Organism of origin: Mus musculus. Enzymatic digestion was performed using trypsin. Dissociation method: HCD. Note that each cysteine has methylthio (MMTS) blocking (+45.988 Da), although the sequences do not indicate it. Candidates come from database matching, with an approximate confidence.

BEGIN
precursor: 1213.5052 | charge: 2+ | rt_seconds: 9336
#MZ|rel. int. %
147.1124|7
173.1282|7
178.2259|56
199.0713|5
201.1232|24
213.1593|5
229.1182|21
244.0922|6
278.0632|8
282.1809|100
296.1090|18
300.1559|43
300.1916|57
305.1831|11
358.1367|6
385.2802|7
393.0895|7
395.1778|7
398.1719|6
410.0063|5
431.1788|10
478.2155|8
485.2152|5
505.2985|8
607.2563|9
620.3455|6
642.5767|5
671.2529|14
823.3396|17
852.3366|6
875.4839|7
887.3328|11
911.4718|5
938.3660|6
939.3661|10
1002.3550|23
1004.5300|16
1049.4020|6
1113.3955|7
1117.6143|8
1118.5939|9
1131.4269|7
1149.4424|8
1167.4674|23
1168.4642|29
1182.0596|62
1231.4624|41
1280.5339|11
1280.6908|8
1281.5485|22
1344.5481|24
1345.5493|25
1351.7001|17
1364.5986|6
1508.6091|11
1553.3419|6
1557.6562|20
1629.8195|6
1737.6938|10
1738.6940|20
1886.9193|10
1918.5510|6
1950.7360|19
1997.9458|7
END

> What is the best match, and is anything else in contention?
LSVLCQDNYLTQDSEEM(+15.99)VCK, probability 99%

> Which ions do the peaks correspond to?
ion	m/z
y1 +K	147.1124
y2 +C	296.1090
y3 +V	395.1778
y5 +EM(+15.99)	671.2529
y7 +SE	887.3328
y8 +D	1002.3550
y10 +TQ	1231.4624
y11 +L	1344.5481
b2 +LS	201.1232
b3 +V	300.1916
y4-CH4SO	478.2155
y5-CH4SO	607.2563
y9-NH3	1113.3955
y10-CH4SO	1167.4674
y13-CH4SO	1557.6562
b3-H2O	282.1809
a2	173.1282
QDN internal	358.1367
CQD internal	393.0895
y10-CH4SO isotope	1168.4642
y11 isotope	1345.5493
Probable co-eluting peptide: VEAIQSGNNYAYLEQLESLSAK, 2+, precursor 1214.11. Ions: b2 229.1182, b3 300.1559, y3 305.1831, y5 505.2985, y8 875.4839, y9 1004.5300, y10 1117.6143, y12 1351.7001, y17 1886.9193